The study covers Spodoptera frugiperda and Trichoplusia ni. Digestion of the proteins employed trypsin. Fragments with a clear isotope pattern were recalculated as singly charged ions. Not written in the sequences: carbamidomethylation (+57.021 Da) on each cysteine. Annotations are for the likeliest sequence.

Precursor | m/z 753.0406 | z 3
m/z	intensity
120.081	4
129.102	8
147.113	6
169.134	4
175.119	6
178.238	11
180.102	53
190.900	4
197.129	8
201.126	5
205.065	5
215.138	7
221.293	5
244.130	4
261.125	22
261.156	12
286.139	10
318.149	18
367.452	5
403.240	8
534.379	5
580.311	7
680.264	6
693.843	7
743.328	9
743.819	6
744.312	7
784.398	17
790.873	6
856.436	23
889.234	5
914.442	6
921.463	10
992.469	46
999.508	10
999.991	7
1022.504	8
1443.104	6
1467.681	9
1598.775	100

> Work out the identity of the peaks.
147.113 y1 +K
261.156 y2 +N
580.311 y5 +FTA
784.398 y7 +GF
921.463 y8 +H
1022.504 y9 +T
693.843 y13++
1598.775 y15 +PD
856.436 y16++ +L
261.125 b2 +IM(+15.99)
318.149 b3 +G
129.102 y1-H2O
244.130 y2-NH3
790.873 y15-H2O++
197.129 b2-CH4SO
205.065 internal M(+15.99)G
215.138 internal LT
286.139 internal GLD
120.081 F immonium

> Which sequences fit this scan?
IM(+15.99)GLDLPDGGHLTHGFFTANK
Posterior probability: 0.99